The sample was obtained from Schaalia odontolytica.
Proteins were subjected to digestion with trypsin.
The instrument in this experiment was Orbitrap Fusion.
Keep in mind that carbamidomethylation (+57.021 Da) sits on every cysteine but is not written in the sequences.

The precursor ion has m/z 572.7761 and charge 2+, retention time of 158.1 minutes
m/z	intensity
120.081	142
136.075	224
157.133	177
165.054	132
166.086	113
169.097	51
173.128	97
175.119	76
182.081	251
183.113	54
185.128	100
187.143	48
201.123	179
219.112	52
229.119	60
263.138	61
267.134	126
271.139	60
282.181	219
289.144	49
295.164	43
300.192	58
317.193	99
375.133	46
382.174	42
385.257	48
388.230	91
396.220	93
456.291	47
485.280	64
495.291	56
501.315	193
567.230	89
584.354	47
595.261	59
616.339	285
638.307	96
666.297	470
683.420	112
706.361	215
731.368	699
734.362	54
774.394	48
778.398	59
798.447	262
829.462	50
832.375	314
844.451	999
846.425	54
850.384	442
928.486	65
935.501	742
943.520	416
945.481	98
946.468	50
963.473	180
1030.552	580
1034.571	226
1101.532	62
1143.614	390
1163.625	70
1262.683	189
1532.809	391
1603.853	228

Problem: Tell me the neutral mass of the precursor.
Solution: Using (m/z − 1.00728) × 2, the mass is 1143.538 Da.

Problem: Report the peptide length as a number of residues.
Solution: Residue count: 10.

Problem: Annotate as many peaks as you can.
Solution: 182.08 is y1, 295.16 is y2, 595.26 is b5, 666.30 is b6, 382.17 is b7^2+, 850.38 is b8, 963.47 is b9, 832.38 is b8-H2O, 638.31 is a6, 136.08 is Imm-Y

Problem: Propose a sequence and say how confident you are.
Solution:
1. VGWDHAPSIY 99%

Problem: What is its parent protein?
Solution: Uncharacterized protein (APY09_09845, A0A0V8RQ85), residues 28 to 37 (shared; other genes: 3).

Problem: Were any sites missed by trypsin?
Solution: Count: 0.

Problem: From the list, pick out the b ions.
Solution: b5, b6, b7, b8 and b9.

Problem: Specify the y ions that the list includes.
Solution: y1 and y2.